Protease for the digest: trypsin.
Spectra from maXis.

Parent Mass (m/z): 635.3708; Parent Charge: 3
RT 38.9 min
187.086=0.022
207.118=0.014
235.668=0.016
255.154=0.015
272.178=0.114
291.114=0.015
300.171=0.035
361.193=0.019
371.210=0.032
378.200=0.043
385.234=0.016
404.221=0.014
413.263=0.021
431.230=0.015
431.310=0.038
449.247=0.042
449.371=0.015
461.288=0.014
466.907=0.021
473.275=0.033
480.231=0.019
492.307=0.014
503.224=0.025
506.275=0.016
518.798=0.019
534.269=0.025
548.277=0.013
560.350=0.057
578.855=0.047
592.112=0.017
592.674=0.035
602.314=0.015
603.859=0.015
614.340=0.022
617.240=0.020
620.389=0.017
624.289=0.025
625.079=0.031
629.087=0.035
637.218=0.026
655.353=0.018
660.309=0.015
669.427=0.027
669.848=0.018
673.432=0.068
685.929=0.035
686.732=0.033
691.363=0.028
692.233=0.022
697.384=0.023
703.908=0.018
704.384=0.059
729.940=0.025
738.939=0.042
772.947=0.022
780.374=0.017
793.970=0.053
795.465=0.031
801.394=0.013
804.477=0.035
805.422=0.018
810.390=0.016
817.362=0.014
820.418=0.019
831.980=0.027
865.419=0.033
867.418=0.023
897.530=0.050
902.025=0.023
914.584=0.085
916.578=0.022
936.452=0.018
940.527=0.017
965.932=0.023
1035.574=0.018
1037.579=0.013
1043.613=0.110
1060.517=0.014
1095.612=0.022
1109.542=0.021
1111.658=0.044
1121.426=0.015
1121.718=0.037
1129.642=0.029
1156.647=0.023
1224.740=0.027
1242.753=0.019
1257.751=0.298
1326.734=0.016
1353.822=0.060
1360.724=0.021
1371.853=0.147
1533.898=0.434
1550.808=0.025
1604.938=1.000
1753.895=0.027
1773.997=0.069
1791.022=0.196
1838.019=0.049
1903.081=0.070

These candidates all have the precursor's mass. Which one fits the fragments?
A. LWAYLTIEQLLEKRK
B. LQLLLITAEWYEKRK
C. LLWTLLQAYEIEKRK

A fits best.

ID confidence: almost certain
Peak identities:
1604.938 → y13
1533.898 → y12
1257.751 → y10
1791.022 → y14
272.178 → a2
1043.613 → y8
914.584 → y7
1773.997 → y14-NH3
673.432 → y5
1353.822 → y11-NH3
560.350 → y4
793.970 → y13-H2O²⁺
578.855 → y9²⁺
378.200 → int. YLT
431.310 → y3
300.171 → b2
685.929 → y11²⁺
371.210 → b3
534.269 → b4
1326.734 → b11-H2O
506.275 → a4